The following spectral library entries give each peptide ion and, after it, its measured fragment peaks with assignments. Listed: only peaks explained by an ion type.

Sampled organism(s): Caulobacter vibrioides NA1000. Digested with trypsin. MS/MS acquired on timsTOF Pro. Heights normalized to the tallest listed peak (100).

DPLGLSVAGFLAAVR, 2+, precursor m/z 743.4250
<peaks>
[211.144,2] [int PL]
[213.086,10] [b2]
[268.164,8] [int PLG]
[274.185,4] [y2]
[308.160,20] [b3-H2O]
[326.171,27] [b3]
[328.199,4] [y3-NH3]
[345.226,14] [y3]
[355.198,4] [a4]
[365.181,8] [b4-H2O]
[381.248,8] [int PLGL]
[383.193,77] [b4]
[416.261,15] [y4]
[468.283,31] [a5]
[478.264,3] [b5-H2O]
[496.277,52] [b5]
[529.346,10] [y5]
[555.311,2] [a6]
[565.298,36] [b6-H2O]
[567.350,2] [int PLGLSV]
[583.309,24] [b6]
[654.382,7] [a7]
[664.364,20] [b7-H2O]
[676.412,16] [y6]
[682.380,9] [b7]
[685.917,5] [y14++]
[725.419,2] [a8]
[733.436,61] [y7]
[735.404,3] [b8-H2O]
[753.417,12] [b8]
[804.472,100] [y8]
[903.541,35] [y9]
[957.502,2] [b10]
[990.570,83] [y10]
[1103.655,27] [y11]
[1142.662,3] [y12-H2O]
[1160.677,43] [y12]
[1273.759,3] [y13]
[1485.846,20] [p]
</peaks>
Estimated confidence: 99%